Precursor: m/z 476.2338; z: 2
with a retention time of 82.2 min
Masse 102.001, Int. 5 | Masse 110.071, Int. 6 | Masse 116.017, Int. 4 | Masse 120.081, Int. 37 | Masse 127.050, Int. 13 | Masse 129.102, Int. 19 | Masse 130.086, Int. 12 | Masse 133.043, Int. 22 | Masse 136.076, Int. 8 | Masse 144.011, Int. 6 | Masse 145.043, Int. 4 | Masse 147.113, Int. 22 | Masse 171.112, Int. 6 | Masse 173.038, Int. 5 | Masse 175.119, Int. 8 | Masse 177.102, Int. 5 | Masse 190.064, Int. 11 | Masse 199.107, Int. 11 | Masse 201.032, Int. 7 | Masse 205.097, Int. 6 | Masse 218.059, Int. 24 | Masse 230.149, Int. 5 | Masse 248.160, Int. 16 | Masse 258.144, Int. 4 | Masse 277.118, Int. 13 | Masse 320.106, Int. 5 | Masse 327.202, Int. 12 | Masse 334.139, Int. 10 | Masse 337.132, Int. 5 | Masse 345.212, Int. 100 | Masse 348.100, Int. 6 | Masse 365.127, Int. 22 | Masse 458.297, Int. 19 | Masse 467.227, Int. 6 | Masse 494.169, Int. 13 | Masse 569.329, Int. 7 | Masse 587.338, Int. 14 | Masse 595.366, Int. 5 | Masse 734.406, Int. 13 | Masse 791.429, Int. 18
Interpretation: C[+57.0215]GFEIPTK (0.99)
Theoretical neutral mass: 950.4532 Da | Precursor mass error: -0.1 ppm | Intensity explained: 84% | Bond coverage: 7 of 7 | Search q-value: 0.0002
Assignments: F immonium 120.081, y1-18 129.102, y1-17 130.086, a1 133.043, y1 147.113, internal PT-28 171.112, internal GF-28 177.102, a2 190.064, internal PT 199.107, internal GF 205.097, b2 218.059, y2-18 230.149, y2 248.160, internal FE 277.118, y3-18 327.202, internal GFE 334.139, a3 337.132, y3 345.212, b3 365.127, y4 458.297, parent-18^2 467.227, b4 494.169, y5-18 569.329, y5 587.338, y6 734.406, y7 791.429

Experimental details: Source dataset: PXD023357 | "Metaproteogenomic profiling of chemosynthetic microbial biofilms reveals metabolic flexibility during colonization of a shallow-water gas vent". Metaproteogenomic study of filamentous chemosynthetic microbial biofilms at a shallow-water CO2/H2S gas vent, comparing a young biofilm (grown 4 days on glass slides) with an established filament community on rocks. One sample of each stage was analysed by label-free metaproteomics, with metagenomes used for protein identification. The protease here was trypsin.